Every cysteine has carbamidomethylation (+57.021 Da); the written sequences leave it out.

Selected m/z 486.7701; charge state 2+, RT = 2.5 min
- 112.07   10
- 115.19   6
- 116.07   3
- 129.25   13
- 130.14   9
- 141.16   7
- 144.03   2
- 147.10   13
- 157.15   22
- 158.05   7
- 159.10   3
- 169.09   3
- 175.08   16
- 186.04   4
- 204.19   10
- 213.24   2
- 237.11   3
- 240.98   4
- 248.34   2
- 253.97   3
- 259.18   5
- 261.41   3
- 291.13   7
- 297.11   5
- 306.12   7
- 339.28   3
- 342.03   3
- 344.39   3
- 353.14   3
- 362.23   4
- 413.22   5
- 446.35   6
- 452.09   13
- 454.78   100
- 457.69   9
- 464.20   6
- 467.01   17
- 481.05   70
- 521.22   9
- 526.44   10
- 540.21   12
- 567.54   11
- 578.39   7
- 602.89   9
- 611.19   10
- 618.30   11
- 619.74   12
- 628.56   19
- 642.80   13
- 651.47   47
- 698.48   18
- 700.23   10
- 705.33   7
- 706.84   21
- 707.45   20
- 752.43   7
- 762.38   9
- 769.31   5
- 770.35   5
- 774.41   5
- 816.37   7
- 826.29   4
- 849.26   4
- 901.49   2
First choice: no reliable match

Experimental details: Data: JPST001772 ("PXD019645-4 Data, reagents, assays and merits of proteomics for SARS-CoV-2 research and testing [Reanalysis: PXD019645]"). Protease for the digest: trypsin. The mass spectrometer was Orbitrap Fusion Lumos. Fragments were measured at unit resolution, so match them within 0.5 m/z.